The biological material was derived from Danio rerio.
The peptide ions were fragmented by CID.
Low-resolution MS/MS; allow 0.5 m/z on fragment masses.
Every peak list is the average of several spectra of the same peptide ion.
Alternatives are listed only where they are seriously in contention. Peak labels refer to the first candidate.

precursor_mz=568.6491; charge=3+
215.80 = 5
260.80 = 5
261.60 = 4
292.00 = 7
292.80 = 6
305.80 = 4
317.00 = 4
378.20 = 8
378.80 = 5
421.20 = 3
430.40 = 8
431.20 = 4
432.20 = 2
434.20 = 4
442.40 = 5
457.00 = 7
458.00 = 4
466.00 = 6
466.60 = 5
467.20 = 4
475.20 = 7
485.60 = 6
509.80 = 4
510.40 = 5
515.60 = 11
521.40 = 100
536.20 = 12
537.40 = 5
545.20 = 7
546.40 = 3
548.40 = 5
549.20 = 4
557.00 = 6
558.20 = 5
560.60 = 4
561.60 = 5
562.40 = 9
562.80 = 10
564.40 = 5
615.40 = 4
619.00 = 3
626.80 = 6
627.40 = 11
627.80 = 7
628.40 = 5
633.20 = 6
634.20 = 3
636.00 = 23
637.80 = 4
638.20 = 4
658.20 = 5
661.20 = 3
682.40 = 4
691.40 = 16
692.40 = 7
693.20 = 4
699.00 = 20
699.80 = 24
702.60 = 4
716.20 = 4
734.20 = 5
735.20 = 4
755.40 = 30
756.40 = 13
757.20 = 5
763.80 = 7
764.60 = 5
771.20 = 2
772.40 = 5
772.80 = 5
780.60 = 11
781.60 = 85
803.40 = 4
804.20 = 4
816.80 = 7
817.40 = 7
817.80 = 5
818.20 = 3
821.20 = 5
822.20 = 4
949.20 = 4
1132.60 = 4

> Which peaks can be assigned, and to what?
y4 at 430.40; y7 at 755.40; y10^2 at 536.20; y12^2 at 636.00; y13^2 at 699.80; y14^2 at 781.60; y14^3 at 521.40; b4 at 434.20; b5 at 562.40; b6 at 633.20; b6 13C at 634.20; y7 13C at 756.40

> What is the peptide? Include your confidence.
AAYQQATSKPLDVALK [99%]

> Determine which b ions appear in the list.
b4, b5 and b6.

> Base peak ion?
For m/z 521.40, the assignment is y14^3: the last 14 residues (YQQATSKPLDVALK), charge 3+.

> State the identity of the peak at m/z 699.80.
mz=699.80; ion=y13^2; description=the last 13 residues (QQATSKPLDVALK), charge 2+